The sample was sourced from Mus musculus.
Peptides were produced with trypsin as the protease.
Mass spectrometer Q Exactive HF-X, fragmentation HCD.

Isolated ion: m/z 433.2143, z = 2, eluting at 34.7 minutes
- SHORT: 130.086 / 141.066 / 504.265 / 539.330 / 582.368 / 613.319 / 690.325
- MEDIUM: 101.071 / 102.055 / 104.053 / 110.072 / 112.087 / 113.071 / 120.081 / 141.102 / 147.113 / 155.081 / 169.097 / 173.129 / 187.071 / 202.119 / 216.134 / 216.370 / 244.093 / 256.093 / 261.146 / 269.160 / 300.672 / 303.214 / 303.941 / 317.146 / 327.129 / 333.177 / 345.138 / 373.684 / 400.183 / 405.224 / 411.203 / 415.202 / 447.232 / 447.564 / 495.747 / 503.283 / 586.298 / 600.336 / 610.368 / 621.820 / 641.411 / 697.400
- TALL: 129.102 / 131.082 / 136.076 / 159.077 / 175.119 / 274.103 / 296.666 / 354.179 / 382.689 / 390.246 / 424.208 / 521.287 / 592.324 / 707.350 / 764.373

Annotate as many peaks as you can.
y5 = 592.324 | y6 = 707.350 | b2 = 159.077 | y4 = 521.287 | b3 = 274.103 | y7^2+ = 382.689 | y7 = 764.373 | y3 = 390.246 | y1 = 175.119 | a2 = 131.082 | y6^2+ = 354.179 | y5^2+ = 296.666 | prec-18^2+ = 424.208 | b4 = 345.138 | b3-18 = 256.093 | y2 = 303.214 | Imm-M = 104.053 | internal-SK = 216.134 | internal-GDA = 244.093 | b4-18 = 327.129 | internal-DA = 187.071 | y4^2+ = 261.146 | Imm-R-17 = 112.087 | a4 = 317.146 | y7-18^2+ = 373.684 | y6-17 = 690.325 | y4-17 = 504.265 | b2-18 = 141.066

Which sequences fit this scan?
TGDAMSKR
Confidence in the match: 0.99
Alternatives: none close

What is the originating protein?
Coactosin-like protein (Cotl1, Q9CQI6), residues 66 to 73.

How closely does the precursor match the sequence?
By calculation the m/z is 433.2135, which means an error of +2.0 ppm.